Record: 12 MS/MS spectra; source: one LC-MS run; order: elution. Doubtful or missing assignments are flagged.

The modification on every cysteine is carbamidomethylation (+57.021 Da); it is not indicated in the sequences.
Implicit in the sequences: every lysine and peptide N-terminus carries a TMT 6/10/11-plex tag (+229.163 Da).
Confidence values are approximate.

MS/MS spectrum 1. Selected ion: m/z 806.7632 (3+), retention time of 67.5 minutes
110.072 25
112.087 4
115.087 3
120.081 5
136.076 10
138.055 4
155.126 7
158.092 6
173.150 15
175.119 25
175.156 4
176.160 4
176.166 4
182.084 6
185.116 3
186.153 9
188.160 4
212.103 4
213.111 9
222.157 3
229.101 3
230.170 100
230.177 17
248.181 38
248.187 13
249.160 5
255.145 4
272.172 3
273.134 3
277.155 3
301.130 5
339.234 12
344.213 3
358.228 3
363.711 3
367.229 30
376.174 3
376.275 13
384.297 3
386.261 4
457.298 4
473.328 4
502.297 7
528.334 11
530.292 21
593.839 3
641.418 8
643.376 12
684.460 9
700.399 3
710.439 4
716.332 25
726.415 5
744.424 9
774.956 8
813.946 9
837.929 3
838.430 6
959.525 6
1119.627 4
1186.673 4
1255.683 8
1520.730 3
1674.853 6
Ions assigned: 175.119 [y1 +R]; 716.332 [y7]; 1186.673 [y9 +LK]; 593.839 [y9 2+]; 1674.853 [y13]; 837.929 [y13 2+]; 367.229 [b1 +H]; 530.292 [b2 +Y]; 643.376 [b3 +I]; 744.424 [b4 +T]; 158.092 [y1-NH3]; 726.415 [b4-H2O]; 363.711 [b4-H2O 2+]; 339.234 [a1]; 502.297 [a2]; 959.525 [internal PMMELK]; 110.072 [Imm-H]; 112.087 [Imm-R-NH3]; 136.076 [Imm-Y]; 230.170 [cleaved tag]; 838.430 [y13 2+ iso1]
Top candidate: HYITPMMELKPNAGSDR (85%)
Share of listed intensity explained: 53%
Species: Homo sapiens
Order not fixed by the main ion series: P5-E8, L9-K10, P11-D16

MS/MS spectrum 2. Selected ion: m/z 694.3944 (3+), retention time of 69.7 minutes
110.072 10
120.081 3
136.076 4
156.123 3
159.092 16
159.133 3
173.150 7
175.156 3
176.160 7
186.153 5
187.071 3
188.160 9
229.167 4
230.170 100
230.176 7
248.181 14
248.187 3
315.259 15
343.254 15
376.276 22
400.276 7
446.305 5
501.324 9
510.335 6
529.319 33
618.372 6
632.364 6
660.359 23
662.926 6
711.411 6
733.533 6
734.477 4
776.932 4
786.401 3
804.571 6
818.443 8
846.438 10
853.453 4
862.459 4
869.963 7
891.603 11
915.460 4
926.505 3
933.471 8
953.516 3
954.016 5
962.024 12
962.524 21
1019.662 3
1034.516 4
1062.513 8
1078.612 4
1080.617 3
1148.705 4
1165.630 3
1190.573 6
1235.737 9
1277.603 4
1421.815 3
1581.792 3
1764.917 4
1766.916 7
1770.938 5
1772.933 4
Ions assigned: 376.276 [y1 +K]; 818.443 [y5]; 933.471 [y6 +D]; 1062.513 [y7 +Q[Deamidated]]; 869.963 [y12 2+]; 343.254 [b1 +L]; 1019.662 [b6]; 510.335 [b6 2+]; 1148.705 [b7 +Q[Deamidated]]; 632.364 [b8 2+ +D]; 853.453 [b12 2+]; 915.460 [y6-H2O]; 501.324 [b6-H2O 2+]; 315.259 [a1]; 120.081 [Imm-F]; 230.170 [cleaved tag]
Top candidate: LIFLFRQ[Deamidated]DPSEEK (45%)

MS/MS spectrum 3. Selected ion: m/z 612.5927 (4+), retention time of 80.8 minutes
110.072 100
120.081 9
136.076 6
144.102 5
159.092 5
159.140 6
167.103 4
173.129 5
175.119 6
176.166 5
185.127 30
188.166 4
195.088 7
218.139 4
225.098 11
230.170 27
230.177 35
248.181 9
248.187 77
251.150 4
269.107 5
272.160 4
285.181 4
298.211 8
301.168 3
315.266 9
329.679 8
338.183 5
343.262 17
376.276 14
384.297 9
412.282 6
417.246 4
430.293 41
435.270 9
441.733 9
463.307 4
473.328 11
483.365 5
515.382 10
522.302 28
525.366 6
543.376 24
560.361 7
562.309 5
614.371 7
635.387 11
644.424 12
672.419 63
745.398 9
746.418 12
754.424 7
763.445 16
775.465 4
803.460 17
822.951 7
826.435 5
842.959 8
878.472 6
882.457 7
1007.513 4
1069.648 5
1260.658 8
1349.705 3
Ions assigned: -
Top candidate: unknown

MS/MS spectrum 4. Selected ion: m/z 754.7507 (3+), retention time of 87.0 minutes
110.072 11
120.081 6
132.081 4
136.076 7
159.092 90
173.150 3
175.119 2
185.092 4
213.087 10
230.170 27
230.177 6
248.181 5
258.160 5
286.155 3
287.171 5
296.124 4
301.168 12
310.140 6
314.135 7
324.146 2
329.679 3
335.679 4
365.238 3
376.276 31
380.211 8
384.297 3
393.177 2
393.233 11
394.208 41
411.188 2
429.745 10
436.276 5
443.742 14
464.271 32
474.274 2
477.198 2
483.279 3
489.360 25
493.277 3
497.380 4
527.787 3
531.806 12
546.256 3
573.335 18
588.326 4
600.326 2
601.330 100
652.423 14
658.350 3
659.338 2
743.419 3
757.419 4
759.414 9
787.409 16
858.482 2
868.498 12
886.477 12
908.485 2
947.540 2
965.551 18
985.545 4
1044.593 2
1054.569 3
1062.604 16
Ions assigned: 376.276 [y1 +K]; 489.360 [y2 +L]; 652.423 [y3 +Y]; 868.498 [y5 +DT]; 965.551 [y6 +P]; 483.279 [y6 2+]; 1062.604 [y7 +P]; 531.806 [y7 2+]; 600.326 [y13 3+]; 393.233 [b1 +Y]; 464.271 [b2 +A]; 601.330 [b3 +H]; 301.168 [b3 2+]; 787.409 [b4 +W]; 394.208 [b4 2+]; 886.477 [b5 +V]; 443.742 [b5 2+]; 985.545 [b6 +V]; 493.277 [b6 2+]; 947.540 [y6-H2O]; 474.274 [y6-H2O 2+]; 1044.593 [y7-H2O]; 1054.569 [b7-H2O]; 527.787 [b7-H2O 2+]; 365.238 [a1]; 436.276 [a2]; 573.335 [a3]; 759.414 [a4]; 858.482 [a5]; 185.092 [internal PD-CO]; 213.087 [internal PD]; 258.160 [internal WV-CO]; 286.155 [internal WV]; 296.124 [internal PDT-H2O]; 310.140 [internal PPD]; 314.135 [internal PDT]; 324.146 [internal HW]; 411.188 [internal PPDT]; 477.198 [internal PDTY]; 110.072 [Imm-H]; 136.076 [Imm-Y]; 159.092 [Imm-W]; 230.170 [cleaved tag]
Top candidate: YAHWVVSQPPDTYLK (99%)
Share of listed intensity explained: 88%
Species: Homo sapiens
Order not fixed by the main ion series: S7-Q8, D11-T12

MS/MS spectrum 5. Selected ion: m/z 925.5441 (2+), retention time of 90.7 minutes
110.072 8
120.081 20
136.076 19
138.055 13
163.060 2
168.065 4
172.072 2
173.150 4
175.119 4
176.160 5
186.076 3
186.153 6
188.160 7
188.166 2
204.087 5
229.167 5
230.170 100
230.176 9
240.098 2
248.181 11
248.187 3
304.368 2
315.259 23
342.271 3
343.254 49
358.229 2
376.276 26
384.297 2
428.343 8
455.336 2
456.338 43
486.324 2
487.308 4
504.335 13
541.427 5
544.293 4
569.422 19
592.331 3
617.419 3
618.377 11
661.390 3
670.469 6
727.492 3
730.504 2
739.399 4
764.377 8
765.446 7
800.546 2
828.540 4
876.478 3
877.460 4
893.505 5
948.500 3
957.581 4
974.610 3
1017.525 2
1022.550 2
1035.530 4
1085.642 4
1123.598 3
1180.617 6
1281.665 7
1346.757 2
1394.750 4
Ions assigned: 376.276 [y1 +K]; 504.335 [y2 +Q]; 618.377 [y3 +N]; 765.446 [y4 +F]; 893.505 [y5 +Q]; 1022.550 [y6 +E]; 1123.598 [y7 +T]; 1180.617 [y8 +G]; 1281.665 [y9 +T]; 1394.750 [y10 +I]; 343.254 [b1 +L]; 456.338 [b2 +L]; 569.422 [b3 +I]; 670.469 [b4 +T]; 727.492 [b5 +G]; 828.540 [b6 +T]; 957.581 [b7 +E]; 1085.642 [b8 +Q]; 1346.757 [b10 +FN]; 486.324 [y2-H2O]; 487.308 [y2-NH3]; 876.478 [y5-NH3]; 315.259 [a1]; 428.343 [a2]; 541.427 [a3]; 800.546 [a6]; 120.081 [Imm-F]; 230.170 [cleaved tag]
Top candidate: LLITGTEQFNQK (99%)
Share of listed intensity explained: 70%
Species: Homo sapiens
Order not fixed by the main ion series: none

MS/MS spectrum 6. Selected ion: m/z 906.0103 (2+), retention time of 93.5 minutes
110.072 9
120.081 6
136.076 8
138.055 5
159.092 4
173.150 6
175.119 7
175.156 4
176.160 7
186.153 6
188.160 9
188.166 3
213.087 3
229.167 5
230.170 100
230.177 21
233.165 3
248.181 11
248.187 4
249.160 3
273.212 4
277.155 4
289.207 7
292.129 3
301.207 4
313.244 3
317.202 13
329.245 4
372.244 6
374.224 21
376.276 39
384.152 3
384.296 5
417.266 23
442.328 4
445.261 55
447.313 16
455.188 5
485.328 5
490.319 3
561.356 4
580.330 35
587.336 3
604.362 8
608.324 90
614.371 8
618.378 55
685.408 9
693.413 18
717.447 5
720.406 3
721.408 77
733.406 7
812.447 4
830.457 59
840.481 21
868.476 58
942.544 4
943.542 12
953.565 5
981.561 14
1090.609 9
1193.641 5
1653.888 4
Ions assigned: 376.276 [y1 +K]; 447.313 [y2 +A]; 561.356 [y3 +N]; 618.378 [y4 +G]; 733.406 [y5 +D]; 830.457 [y6 +P]; 943.542 [y7 +L]; 1090.609 [y8 +F]; 317.202 [b1 +S]; 374.224 [b2 +G]; 445.261 [b3 +A]; 608.324 [b4 +Y]; 721.408 [b5 +L]; 868.476 [b6 +F]; 981.561 [b7 +L]; 1193.641 [b9 +PD]; 812.447 [y6-H2O]; 289.207 [a1]; 417.266 [a3]; 580.330 [a4]; 693.413 [a5]; 840.481 [a6]; 953.565 [a7]; 213.087 [internal PD]; 249.160 [internal YL-CO]; 277.155 [internal YL]; 292.129 [internal GAY]; 384.152 [internal PDGN]; 455.188 [internal PDGNA]; 120.081 [Imm-F]; 136.076 [Imm-Y]; 230.170 [cleaved tag]
Top candidate: SGAYLFLPDGNAK (99%)
Share of listed intensity explained: 81%
Species: Homo sapiens
Order not fixed by the main ion series: none

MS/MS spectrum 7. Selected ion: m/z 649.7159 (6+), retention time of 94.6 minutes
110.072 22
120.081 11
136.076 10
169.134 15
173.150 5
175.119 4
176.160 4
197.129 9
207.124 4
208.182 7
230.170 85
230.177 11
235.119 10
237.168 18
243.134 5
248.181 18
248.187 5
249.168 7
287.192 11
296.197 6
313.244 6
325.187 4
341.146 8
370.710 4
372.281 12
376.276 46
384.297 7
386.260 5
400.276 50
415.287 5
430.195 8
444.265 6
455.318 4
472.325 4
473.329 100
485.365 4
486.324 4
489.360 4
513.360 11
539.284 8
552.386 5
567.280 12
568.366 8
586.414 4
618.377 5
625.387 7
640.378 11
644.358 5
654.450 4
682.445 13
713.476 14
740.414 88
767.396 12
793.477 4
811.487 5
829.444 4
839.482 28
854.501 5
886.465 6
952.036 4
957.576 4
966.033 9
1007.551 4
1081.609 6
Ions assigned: 376.276 [y1 +K]; 473.329 [y2 +P]; 237.168 [y2 2+]; 586.414 [y3 +I]; 287.192 [b1 +G]; 400.276 [b2 +L]; 568.366 [b4 +PA]; 625.387 [b5 +G]; 740.414 [b6 +D]; 839.482 [b7 +V]; 1081.609 [b9 +LE]; 455.318 [y2-H2O]; 372.281 [a2]; 811.487 [a7]; 169.134 [internal PV-CO]; 197.129 [internal PV]; 207.124 [internal PH-CO]; 235.119 [internal PH]; 243.134 [internal LE]; 296.197 [internal PVV]; 325.187 [internal PVQ]; 341.146 [internal PAGD]; 415.287 [internal GK]; 486.324 [internal QK]; 682.445 [internal PVQK]; 829.444 [internal PGEMGK]; 110.072 [Imm-H]; 230.170 [cleaved tag]
Top candidate: GLPAGDVLEPVQKPHEGPGEMGKPVVIPK at M+1 (90%)
Share of listed intensity explained: 70%
Species: Homo sapiens
Order not fixed by the main ion series: P3-A4, L8-E9, P10-V26

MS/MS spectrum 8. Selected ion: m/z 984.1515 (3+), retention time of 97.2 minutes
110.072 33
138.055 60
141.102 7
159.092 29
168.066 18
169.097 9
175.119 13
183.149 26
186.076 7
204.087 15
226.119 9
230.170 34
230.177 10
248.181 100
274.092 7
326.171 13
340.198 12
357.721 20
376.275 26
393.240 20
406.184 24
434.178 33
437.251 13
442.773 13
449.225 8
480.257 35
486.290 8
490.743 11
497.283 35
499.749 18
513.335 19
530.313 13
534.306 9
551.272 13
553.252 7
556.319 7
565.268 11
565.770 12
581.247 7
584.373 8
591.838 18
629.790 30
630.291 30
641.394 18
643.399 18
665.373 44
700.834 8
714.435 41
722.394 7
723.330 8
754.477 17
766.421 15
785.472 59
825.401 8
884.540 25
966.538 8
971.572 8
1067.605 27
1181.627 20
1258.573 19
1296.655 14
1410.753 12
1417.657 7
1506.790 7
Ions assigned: 175.119 [y1 +R]; 497.283 [y4 +PPQ]; 665.373 [y6 +PA]; 766.421 [y7 +T]; 966.538 [y9 +SL]; 1181.627 [y12 +GGT]; 1296.655 [y13 +D]; 1506.790 [y15 +PI]; 449.225 [b6 2+]; 499.749 [b7 2+ +T]; 565.268 [b8 2+ +M]; 1258.573 [b9 +E]; 629.790 [b9 2+]; 480.257 [y4-NH3]; 490.743 [b7-H2O 2+]; 326.171 [internal PID]; 110.072 [Imm-H]; 159.092 [Imm-W]; 230.170 [cleaved tag]; 565.770 [b8 2+ iso1]; 630.291 [b9 2+ iso1]
Top candidate: Q[Ammonia-loss]NAHFSTMEWPIDGGTSLTPAPPQR (40%); QN[Ammonia-loss]AHFSTMEWPIDGGTSLTPAPPQR (30%)
The fragments leave the site open.

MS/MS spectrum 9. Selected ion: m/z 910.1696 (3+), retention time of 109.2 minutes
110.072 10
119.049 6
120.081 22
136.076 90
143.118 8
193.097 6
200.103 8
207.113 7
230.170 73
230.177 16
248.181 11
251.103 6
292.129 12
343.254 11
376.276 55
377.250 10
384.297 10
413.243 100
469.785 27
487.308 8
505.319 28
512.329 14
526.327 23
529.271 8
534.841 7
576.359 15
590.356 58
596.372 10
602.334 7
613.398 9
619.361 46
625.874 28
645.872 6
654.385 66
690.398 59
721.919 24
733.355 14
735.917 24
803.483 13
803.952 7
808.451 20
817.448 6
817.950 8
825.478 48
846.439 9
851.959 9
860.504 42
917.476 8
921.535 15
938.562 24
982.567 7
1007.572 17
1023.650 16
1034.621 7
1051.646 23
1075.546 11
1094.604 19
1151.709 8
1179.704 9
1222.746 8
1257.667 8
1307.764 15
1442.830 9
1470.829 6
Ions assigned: 376.276 [y1 +K]; 505.319 [y2 +E]; 619.361 [y3 +N]; 690.398 [y4 +A]; 803.483 [y5 +L]; 860.504 [y6 +G]; 1007.572 [y7 +F]; 1094.604 [y8 +S]; 1257.667 [y9 +Y]; 343.254 [b1 +L]; 613.398 [b3 +RN]; 825.478 [b5 +PD]; 413.243 [b5 2+]; 938.562 [b6 +L]; 469.785 [b6 2+]; 1051.646 [b7 +I]; 526.327 [b7 2+]; 1179.704 [b8 +Q]; 590.356 [b8 2+]; 625.874 [b9 2+ +A]; 1307.764 [b10 +G]; 654.385 [b10 2+]; 1470.829 [b11 +Y]; 735.917 [b11 2+]; 817.448 [b12 2+ +Y]; 487.308 [y2-H2O]; 602.334 [y3-NH3]; 596.372 [b3-NH3]; 808.451 [b5-NH3]; 921.535 [b6-NH3]; 1034.621 [b7-NH3]; 645.872 [b10-NH3 2+]; 851.959 [b13-H2O 2+]; 1023.650 [a7]; 1151.709 [a8]; 1442.830 [a11]; 200.103 [internal QA]; 251.103 [internal YS]; 292.129 [internal AGY]; 120.081 [Imm-F]; 136.076 [Imm-Y]; 230.170 [cleaved tag]; 817.950 [b12 2+ iso1]
Top candidate: LRNPDLIQAGYYSFGLANEK at M+1 (99%)
Share of listed intensity explained: 84%
Species: Homo sapiens
Order not fixed by the main ion series: R2-N3, P4-D5

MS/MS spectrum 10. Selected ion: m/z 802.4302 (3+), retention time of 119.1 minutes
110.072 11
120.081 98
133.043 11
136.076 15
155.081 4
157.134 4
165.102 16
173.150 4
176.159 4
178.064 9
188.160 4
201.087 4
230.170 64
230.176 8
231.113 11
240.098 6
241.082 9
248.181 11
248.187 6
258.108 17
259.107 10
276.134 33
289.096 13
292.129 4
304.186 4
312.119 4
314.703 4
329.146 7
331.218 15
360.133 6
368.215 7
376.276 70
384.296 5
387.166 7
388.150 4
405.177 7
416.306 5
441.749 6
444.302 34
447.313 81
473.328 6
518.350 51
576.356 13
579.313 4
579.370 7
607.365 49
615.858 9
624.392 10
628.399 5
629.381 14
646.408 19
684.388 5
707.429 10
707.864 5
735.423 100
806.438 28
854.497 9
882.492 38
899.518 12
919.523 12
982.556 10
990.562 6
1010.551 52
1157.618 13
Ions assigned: 376.276 [y1 +K]; 447.313 [y2 +A]; 518.350 [y3 +A]; 646.408 [y4 +Q]; 806.438 [y5 +C]; 919.523 [y6 +L]; 990.562 [y7 +A]; 331.218 [b1 +T]; 444.302 [b2 +L]; 607.365 [b3 +Y]; 735.423 [b4 +Q]; 882.492 [b5 +F]; 1010.551 [b6 +Q]; 1157.618 [b7 +F]; 628.399 [y4-H2O]; 629.381 [y4-NH3]; 416.306 [a2]; 579.370 [a3]; 707.429 [a4]; 854.497 [a5]; 982.556 [a6]; 201.087 [internal EA]; 240.098 [internal QE-H2O]; 258.108 [internal QE]; 276.134 [internal QF]; 289.096 [internal CQ]; 292.129 [internal YQ]; 329.146 [internal QEA]; 360.133 [internal CQA]; 387.166 [internal FQE-H2O]; 405.177 [internal FQE]; 120.081 [Imm-F]; 133.043 [Imm-C(cam)]; 136.076 [Imm-Y]; 230.170 [cleaved tag]
Top candidate: TLYQFQFQEALCQAAK at M+1 (99%)
Share of listed intensity explained: 82%
Species: Homo sapiens
Order not fixed by the main ion series: Q8-E9

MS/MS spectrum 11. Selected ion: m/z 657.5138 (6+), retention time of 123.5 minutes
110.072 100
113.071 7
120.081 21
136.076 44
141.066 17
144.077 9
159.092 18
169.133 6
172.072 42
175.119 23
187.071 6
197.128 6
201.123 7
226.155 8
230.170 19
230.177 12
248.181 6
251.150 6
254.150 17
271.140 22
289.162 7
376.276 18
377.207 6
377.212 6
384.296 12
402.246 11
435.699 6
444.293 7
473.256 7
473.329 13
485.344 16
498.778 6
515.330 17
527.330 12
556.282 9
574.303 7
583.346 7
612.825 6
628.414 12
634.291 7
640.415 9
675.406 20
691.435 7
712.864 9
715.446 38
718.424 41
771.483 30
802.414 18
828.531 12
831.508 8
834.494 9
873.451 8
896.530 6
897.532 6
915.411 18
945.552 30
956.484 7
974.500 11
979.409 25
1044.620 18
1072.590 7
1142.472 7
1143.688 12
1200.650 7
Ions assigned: 175.119 [y1 +R]; 444.293 [y4 +GVL]; 473.256 [b2 +NE]; 574.303 [b3 +T]; 802.414 [b5 +LD]; 873.451 [b6 +A]; 974.500 [b7 +T]; 556.282 [b8 2+ +H]; 612.825 [b9 2+ +L]; 712.864 [b11 2+ +AE]; 527.330 [y5-CH4SO]; 640.415 [y6-CH4SO]; 834.494 [y8-CH4SO]; 956.484 [b7-H2O]; 110.072 [Imm-H]; 120.081 [Imm-F]; 230.170 [cleaved tag]
Top candidate: NETLDATHLAEFHQIEGVVADHGLTLGHLM[Oxidation]GVLR at M+1 (90%)
Share of listed intensity explained: 30%
Species: Homo sapiens
Order not fixed by the main ion series: N1-E2, L4-D5, A10-E11, F12-M30, G31-L33

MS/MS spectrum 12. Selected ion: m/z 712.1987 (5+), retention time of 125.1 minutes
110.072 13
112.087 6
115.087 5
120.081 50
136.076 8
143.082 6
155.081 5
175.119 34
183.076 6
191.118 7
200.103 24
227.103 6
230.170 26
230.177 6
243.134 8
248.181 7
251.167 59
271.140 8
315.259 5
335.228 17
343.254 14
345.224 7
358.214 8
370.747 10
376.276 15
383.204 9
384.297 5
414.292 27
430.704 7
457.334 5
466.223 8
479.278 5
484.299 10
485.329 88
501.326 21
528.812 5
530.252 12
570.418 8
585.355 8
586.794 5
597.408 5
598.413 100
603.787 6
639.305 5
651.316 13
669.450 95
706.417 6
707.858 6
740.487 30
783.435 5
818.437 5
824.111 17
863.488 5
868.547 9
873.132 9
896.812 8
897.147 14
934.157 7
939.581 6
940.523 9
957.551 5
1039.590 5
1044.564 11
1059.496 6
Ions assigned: 175.119 [y1 +R]; 501.326 [y4 +GLR]; 251.167 [y4 2+]; 358.214 [y6 2+ +VD]; 957.551 [y8 +LE]; 479.278 [y8 2+]; 528.812 [y9 2+ +V]; 585.355 [y10 2+ +L]; 706.417 [y12 2+ +LE]; 1044.564 [y18 2+]; 824.111 [y21 3+ +PER]; 873.132 [y22 3+ +F]; 896.812 [y23 3+ +A]; 343.254 [b1 +L]; 414.292 [b2 +A]; 485.329 [b3 +A]; 598.413 [b4 +L]; 669.450 [b5 +A]; 740.487 [b6 +A]; 868.547 [b7 +Q]; 939.581 [b8 +A]; 484.299 [y4-NH3]; 940.523 [y8-NH3]; 1039.590 [y9-NH3]; 315.259 [a1]; 457.334 [a3]; 570.418 [a4]; 115.087 [internal AA-CO]; 143.082 [internal AA]; 200.103 [internal AQ]; 227.103 [internal PE]; 243.134 [internal LE]; 271.140 [internal AAQ]; 383.204 [internal PER]; 110.072 [Imm-H]; 112.087 [Imm-R-NH3]; 120.081 [Imm-F]; 230.170 [cleaved tag]; 897.147 [y23 3+ iso1]
Top candidate: LAALAAQAFPERPHENAQLELVLEVDGLRR at M+1 (98%)
Share of listed intensity explained: 81%
Species: Homo sapiens
Order not fixed by the main ion series: P10-R12, P13-Q18, L19-E20, L23-E24, V25-D26, G27-R29

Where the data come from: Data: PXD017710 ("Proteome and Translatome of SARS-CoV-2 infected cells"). Material from Homo sapiens was analysed. The sample: run type: fraction series; material: cells; fraction: 6. Digestion of the proteins employed trypsin. Note that the data were acquired on Q Exactive HF with HCD fragmentation.